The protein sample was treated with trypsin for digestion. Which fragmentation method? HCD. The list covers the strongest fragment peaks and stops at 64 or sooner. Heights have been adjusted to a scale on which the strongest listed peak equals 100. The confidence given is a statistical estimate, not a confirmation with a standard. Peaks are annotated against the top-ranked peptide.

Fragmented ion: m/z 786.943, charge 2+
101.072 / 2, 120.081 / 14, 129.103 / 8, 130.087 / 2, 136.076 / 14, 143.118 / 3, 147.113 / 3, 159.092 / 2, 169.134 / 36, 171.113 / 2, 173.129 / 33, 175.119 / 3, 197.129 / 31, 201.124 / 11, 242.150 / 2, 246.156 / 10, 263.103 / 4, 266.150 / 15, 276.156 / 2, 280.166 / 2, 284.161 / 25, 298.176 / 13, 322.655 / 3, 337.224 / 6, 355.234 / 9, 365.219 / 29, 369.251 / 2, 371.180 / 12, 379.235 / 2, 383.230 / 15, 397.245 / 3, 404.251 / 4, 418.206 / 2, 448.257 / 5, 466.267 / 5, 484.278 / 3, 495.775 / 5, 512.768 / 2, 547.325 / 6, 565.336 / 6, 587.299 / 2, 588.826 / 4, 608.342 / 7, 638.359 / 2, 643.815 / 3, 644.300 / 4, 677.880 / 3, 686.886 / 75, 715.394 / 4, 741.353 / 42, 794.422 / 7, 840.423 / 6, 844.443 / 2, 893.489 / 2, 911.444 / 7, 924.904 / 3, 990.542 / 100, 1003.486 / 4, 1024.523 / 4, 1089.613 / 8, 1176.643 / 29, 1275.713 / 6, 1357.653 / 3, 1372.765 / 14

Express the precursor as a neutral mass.
1571.871 Da, from (m/z − 1.00728) × 2.

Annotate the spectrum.
147.113 → y1 +K
276.156 → y2 +E
404.251 → y3 +K
608.342 → y5 +GF
794.422 → y6 +W
893.489 → y7 +V
990.542 → y8 +P
495.775 → y8++
1089.613 → y9 +V
1176.643 → y10 +S
588.826 → y10++
1275.713 → y11 +V
638.359 → y11++
1372.765 → y12 +P
686.886 → y12++
201.124 → b2 +SL
298.176 → b3 +P
397.245 → b4 +V
484.278 → b5 +S
129.103 → y1-H2O
130.087 → y1-NH3
677.880 → y12-H2O++
280.166 → b3-H2O
379.235 → b4-H2O
466.267 → b5-H2O
565.336 → b6-H2O
173.129 → a2
369.251 → a4
169.134 → internal-PV-CO
197.129 → internal-PV
266.150 → internal-PVS-H2O
284.161 → internal-PVS
383.230 → internal-PVSV
587.299 → internal-PVWGF
715.394 → internal-PVWGFK
120.081 → imm F
159.092 → imm W

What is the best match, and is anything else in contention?
SLPVSVPVWGFKEK [very high, 99%]

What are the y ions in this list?
y1, y2, y3, y5, y6, y7, y8, y9, y10, y11 and y12.

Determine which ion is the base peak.
The ion y8 gives the peak at m/z 990.542; it corresponds to the last 8 residues (PVWGFKEK), charge 1+.